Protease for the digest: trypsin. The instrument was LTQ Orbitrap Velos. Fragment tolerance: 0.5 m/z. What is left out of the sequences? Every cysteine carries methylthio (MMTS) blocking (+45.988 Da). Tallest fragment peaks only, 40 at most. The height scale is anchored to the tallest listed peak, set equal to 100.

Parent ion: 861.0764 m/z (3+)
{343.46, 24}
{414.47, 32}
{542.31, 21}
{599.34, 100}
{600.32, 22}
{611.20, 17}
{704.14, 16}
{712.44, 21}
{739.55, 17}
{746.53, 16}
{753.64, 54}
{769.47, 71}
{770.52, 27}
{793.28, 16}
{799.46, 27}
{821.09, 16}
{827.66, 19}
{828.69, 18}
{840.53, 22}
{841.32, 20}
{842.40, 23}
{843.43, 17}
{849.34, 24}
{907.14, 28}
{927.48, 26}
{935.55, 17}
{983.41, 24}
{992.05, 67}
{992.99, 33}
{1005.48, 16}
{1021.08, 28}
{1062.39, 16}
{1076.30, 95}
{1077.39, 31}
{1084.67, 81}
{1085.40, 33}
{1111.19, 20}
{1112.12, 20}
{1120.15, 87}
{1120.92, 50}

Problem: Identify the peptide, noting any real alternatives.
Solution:
1. VSPTKVDDVYMGNVCSAGLGQAPAR (99%)

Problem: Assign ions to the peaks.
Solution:
y5+ 542.31
y6+ 599.34
y7+ 712.44
y8+ 769.47
y9+ 840.53
y10+ 927.48
y15++ 739.55
y16++ 821.09
y23+++ 799.46
b8+ 842.40
b13++ 704.14
b14++ 753.64
b17++ 907.14
b18++ 935.55
b19++ 992.05
b21++ 1084.67
b22++ 1120.15
b22-H2O++ 1111.19
y6+ 13C 600.32
y8+ 13C 770.52

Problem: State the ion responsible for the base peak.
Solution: m/z 599.34 is due to y6+, that is, the last 6 residues (GQAPAR), charge 1+.